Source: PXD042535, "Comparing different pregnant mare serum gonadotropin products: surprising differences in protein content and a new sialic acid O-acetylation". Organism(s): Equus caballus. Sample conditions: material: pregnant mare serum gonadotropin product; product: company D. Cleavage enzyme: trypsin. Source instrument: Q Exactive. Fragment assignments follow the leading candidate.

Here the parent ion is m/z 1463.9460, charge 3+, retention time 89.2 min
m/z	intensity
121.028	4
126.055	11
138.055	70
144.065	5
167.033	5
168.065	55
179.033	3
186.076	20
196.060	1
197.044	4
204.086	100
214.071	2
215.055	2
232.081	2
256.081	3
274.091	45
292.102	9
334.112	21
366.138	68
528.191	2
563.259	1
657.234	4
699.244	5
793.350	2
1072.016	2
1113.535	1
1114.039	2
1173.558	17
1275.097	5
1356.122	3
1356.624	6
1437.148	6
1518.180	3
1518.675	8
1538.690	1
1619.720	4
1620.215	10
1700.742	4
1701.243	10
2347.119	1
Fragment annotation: nothing assigned
Match: none found